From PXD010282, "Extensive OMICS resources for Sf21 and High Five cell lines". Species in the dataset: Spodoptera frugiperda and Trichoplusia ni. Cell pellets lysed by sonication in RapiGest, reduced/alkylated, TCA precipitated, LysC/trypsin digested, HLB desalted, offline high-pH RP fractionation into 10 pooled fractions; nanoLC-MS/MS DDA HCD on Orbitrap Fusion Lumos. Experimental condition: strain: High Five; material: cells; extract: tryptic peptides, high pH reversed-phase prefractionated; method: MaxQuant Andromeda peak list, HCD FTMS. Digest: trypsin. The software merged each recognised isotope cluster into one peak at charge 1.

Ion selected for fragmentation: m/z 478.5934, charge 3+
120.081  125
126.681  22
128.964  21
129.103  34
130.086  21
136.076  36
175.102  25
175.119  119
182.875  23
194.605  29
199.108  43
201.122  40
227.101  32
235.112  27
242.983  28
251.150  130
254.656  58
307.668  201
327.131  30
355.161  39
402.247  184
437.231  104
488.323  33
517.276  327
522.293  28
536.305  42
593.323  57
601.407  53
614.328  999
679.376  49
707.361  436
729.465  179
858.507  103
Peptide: HLWVGNLPDNIR
Reliability: high, 99%
PTMs: none | Calculated mass: 1432.7575 Da | Precursor error: +0.6 ppm | Bonds covered: 9 of 11 | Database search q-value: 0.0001 | Observed mass: 1432.758 Da | Order not shown by the fragments: H1-L2, N10-I11
Peak annotations:
mz,ion
175.119,y1
251.150,b2
307.668,y5(2+)
327.131,int. PDN
402.247,y3
437.231,b3
517.276,y4
536.305,b4
593.323,b5
614.328,y5
707.361,b6